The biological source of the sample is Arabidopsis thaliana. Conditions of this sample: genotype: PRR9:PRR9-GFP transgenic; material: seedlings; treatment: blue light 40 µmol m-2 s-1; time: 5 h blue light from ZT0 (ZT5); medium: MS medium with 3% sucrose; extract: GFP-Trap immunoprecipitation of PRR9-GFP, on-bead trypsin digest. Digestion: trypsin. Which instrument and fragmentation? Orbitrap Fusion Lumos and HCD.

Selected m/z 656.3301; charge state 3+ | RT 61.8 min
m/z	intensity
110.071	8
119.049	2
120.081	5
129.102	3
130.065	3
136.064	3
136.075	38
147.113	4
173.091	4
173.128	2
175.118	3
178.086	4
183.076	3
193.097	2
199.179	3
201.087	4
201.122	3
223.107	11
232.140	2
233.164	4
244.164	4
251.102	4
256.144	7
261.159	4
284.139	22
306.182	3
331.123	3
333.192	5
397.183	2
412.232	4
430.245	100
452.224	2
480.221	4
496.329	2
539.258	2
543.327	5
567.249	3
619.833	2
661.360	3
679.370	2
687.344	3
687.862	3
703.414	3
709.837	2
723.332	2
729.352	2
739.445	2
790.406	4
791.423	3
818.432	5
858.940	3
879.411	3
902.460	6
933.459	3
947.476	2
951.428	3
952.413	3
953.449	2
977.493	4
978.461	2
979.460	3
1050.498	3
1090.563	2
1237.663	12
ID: YSGDAVHPSWQSVGHVIK (90%)
Monoisotopic mass: 1965.9697 Da
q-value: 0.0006
Protein match: Regulator of nonsense transcripts 1 homolog (UPF1, Q9FJR0)
Protein positions: 385-402
Protein's organism: Arabidopsis thaliana
Precursor neutral mass: 1965.968 Da
Peak annotations: y1 at 147.113 | y4 at 496.329 | y7 at 739.445 | y11 at 1237.663 | y12^2 at 687.862 | y16^2 at 858.940 | y17^2 at 902.460 | b2 at 251.102 | y1-H2O at 129.102 | a2 at 223.107 | internal SGDA at 331.123 | imm. H at 110.071 | imm. Y at 136.075